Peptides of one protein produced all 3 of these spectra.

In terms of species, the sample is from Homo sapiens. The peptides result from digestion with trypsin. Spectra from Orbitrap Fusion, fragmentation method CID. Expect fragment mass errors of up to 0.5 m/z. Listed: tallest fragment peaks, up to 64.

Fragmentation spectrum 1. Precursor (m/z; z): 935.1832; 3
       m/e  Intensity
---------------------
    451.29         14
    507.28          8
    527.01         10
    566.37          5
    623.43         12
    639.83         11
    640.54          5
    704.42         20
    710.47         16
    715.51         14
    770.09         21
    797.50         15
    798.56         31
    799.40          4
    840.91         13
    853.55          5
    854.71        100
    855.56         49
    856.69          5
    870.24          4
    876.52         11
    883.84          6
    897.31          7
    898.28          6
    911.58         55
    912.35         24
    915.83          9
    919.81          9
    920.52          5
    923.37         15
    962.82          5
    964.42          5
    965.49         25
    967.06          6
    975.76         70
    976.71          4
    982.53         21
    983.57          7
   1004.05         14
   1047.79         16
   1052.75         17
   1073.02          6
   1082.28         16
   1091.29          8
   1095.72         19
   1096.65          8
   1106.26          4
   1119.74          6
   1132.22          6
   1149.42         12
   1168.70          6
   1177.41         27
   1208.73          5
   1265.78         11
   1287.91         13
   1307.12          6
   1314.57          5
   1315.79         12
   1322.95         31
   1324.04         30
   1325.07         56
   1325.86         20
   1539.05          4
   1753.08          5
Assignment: [TMTpro]-SDK[TMTpro]LPEEMGLLQGSSGDK[TMTpro] [high]
Peak labels: {"y6": 854.71, "b12^2+": 975.76, "b11^2+ or a3": 911.58, "y6 M+1": 855.56, "b9^2+": 798.56, "b17^2+": 1177.41, "y7-NH3": 965.49, "b8^2+": 770.09, "y7": 982.53, "b7^2+": 704.42, "y8": 1095.72, "b4": 1052.75, "b15-H2O^2+": 1082.28, "b14^2+": 1047.79, "y4": 710.47, "y5": 797.50, "y1": 451.29, "b13^2+": 1004.05, "y3": 623.43, "y16^2+": 1149.42, "y14^2+": 876.52, "b6^2+": 639.83, "y10": 1265.78, "b4^2+": 527.01, "b2": 507.28, "b15^2+": 1091.29, "y8 M+1": 1096.65, "y7 M+1": 983.57, "b16^2+": 1119.74, "y7-H2O": 964.42, "y2": 566.37, "y9": 1208.73, "b8": 1539.05}

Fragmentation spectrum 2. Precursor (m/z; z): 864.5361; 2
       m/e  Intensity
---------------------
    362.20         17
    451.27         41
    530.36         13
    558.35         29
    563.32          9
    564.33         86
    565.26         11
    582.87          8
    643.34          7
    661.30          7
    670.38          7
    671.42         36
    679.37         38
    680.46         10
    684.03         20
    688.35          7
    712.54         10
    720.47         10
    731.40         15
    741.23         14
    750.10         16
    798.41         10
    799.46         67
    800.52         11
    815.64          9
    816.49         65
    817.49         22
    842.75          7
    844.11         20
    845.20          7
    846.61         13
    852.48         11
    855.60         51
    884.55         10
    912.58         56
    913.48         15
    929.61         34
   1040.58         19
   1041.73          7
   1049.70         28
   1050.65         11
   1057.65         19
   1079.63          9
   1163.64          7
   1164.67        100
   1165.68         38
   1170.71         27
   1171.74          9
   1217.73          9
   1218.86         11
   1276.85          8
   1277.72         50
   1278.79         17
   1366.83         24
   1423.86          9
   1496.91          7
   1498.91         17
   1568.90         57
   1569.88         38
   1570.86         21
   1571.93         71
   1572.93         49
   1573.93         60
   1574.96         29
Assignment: [TMTpro]-GPVLQLHDLK[TMTpro] [high]
Peak labels: {"b8": 1164.67, "y2": 564.33, "b5": 799.46, "y4": 816.49, "b6": 912.58, "parent-H2O^2+": 855.60, "b9": 1277.72, "y1": 451.27, "y3": 679.37, "b8 M+1": 1165.68, "b4": 671.42, "y5": 929.61, "b3": 558.35, "b7": 1049.70, "y7": 1170.71, "y9": 1366.83, "y4 M+1": 817.49, "y9^2+": 684.03, "y6-NH3": 1040.58, "y6": 1057.65, "b9 M+1": 1278.79, "b1": 362.20, "b6 M+1": 913.48, "a3": 530.36, "b5 M+1": 800.52, "b7 M+1": 1050.65, "y2 M+1": 565.26, "a6": 884.55, "y4-H2O": 798.41, "y3 M+1": 680.46, "y7 M+1": 1171.74, "b8^2+": 582.87, "y3-H2O": 661.30, "a4": 643.34, "y6-NH3 M+1": 1041.73}

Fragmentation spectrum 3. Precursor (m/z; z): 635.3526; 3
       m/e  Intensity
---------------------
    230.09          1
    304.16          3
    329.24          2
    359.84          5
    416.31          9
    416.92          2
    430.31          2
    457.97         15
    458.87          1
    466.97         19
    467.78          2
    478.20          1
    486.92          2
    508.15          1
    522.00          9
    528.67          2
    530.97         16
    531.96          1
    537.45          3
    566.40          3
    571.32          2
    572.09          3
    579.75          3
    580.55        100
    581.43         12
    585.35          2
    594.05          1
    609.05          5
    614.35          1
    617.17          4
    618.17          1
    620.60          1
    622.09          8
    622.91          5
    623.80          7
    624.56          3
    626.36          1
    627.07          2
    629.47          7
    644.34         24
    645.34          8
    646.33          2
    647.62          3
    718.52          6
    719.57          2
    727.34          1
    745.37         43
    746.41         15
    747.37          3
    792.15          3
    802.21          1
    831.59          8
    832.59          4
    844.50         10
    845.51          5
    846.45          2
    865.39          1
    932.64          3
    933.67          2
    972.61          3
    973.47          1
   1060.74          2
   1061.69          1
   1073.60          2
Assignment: [TMTpro]-GATLALTQVTPQDER [high]
Peak labels: {"b9^2+": 580.55, "y6": 745.37, "y5": 644.34, "b7^2+": 466.97, "b8^2+": 530.97, "b7-H2O^2+": 457.97, "y6 M+1": 746.41, "y7": 844.50, "b6^2+ or b2-NH3": 416.31, "b8-H2O^2+": 522.00, "b6": 831.59, "b10-H2O^2+": 622.09, "y5 M+1": 645.34, "b5": 718.52, "y7 M+1": 845.51, "b6 M+1": 832.59, "b7": 932.64, "b13-H2O^2+": 792.15, "y9^2+": 537.45, "y2": 304.16, "y8": 972.61, "y8^2+": 486.92, "b5 M+1": 719.57, "b7 M+1": 933.67, "y9": 1073.60, "y8 M+1": 973.47}

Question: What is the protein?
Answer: Cell surface glycoprotein MUC18 (MCAM, P43121).

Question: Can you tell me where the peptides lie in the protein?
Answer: GATLALTQVTPQDER (98-112), GPVLQLHDLK (389-398), SDKLPEEMGLLQGSSGDK (614-631).

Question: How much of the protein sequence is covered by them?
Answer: 7% coverage, from 43 of 646 residues.